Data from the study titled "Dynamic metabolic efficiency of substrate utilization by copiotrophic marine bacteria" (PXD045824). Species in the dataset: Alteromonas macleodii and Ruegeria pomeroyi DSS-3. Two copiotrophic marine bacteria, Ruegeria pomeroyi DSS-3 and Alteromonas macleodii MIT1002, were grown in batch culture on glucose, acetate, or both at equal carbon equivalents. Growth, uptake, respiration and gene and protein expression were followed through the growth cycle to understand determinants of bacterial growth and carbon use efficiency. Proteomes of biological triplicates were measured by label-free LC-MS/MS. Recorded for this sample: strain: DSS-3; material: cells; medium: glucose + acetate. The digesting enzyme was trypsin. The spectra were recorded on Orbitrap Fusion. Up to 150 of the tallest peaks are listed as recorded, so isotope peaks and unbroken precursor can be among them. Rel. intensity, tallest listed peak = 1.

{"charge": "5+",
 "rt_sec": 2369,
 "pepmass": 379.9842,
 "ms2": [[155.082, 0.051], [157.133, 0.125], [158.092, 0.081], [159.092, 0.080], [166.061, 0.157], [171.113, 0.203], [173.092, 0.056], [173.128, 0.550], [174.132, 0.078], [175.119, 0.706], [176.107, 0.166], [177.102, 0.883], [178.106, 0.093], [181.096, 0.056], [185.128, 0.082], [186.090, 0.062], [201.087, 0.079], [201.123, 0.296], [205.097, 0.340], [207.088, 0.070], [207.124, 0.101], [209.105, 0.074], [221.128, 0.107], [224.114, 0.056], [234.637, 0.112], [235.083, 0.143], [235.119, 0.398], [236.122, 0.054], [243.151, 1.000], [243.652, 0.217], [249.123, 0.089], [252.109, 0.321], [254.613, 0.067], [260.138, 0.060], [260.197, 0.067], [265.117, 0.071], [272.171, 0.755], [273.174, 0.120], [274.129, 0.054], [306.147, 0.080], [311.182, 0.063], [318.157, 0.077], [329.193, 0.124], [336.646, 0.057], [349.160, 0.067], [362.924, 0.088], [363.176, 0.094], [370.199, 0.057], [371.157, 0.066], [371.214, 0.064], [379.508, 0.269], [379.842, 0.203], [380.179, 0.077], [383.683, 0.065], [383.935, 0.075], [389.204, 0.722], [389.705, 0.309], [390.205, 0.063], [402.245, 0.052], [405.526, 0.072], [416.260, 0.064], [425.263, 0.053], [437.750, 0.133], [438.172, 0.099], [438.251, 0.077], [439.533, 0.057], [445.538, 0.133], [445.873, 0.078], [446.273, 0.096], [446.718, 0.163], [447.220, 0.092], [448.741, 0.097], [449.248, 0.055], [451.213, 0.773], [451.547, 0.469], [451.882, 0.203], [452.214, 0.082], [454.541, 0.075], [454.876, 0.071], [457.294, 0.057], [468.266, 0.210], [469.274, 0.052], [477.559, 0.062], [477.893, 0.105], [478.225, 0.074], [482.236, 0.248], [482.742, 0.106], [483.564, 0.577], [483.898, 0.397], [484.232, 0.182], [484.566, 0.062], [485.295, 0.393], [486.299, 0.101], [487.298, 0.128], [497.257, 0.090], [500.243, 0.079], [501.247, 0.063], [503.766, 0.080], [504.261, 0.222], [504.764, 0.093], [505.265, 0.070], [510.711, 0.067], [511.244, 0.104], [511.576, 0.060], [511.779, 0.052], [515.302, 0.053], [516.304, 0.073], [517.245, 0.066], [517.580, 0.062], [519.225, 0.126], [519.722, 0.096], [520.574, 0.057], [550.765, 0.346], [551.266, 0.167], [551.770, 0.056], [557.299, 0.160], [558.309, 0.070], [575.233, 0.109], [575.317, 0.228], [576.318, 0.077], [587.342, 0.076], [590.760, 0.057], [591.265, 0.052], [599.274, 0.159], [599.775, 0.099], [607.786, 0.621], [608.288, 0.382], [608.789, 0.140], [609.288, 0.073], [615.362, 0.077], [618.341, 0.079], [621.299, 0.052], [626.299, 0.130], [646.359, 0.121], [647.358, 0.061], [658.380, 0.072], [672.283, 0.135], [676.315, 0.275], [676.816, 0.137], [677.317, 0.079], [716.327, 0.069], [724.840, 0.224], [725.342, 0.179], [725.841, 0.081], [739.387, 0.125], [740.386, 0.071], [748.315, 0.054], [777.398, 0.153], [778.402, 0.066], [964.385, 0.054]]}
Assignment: AAGFTPHNHADYEPGRR
Match probability: 0.99
Modifications: none
Formula: C82H118N28O25
Calculated monoisotopic mass: 1894.8823 Da
Error: +1.2 ppm
Share of listed intensity explained: 60%
Bonds covered: 10 of 16
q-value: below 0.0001
Organism: Ruegeria pomeroyi
Fragment ions: 155.082 is int. PG | 158.092 is y1-NH3 | 175.119 is y1 | 177.102 is int. GF-CO | 178.106 is int. GF-CO 13C | 205.097 is int. GF | 207.124 is int. PH-CO | 209.105 is int. HA | 221.128 is int. FT-CO | 224.114 is int. HN-CO | 234.637 is y4-NH3^2 | 235.119 is int. PH | 236.122 is int. PH 13C | 243.151 is y4^2 | 243.652 is y4^2 13C | 249.123 is int. FT | 252.109 is int. HN | 306.147 is int. GFT | 311.182 is int. PGR | 349.160 is int. PHN | 371.214 is y3-NH3 | 389.204 is y6^2 | 389.705 is y6^2 13C | 390.205 is y6^2 13C2 | 405.526 is y10^3 | 438.172 is int. NHAD | 446.718 is y7^2 | 447.220 is y7^2 13C | 451.213 is y11^3 | 451.547 is y11^3 13C | 451.882 is y11^3 13C2 | 452.214 is y11^3 13C3 | 468.266 is y4-NH3 | 482.236 is y8^2 | 482.742 is y8^2 13C | 483.564 is y12^3 | 483.898 is y12^3 13C | 484.232 is y12^3 13C2 | 484.566 is y12^3 13C3 | 485.295 is y4 | 486.299 is y4 13C | 517.245 is y13^3 | 517.580 is y13^3 13C | 550.765 is y9^2 | 551.266 is y9^2 13C | 551.770 is y9^2 13C2 | 599.274 is y10-NH3^2 | 599.775 is y10-NH3^2 13C | 607.786 is y10^2 | 608.288 is y10^2 13C | 608.789 is y10^2 13C2 | 609.288 is y10^2 13C3 | 672.283 is int. PHNHAD | 676.315 is y11^2 | 676.816 is y11^2 13C | 677.317 is y11^2 13C2 | 716.327 is y12-NH3^2 | 724.840 is y12^2 | 725.342 is y12^2 13C | 725.841 is y12^2 13C2 | 777.398 is y6 | 778.402 is y6 13C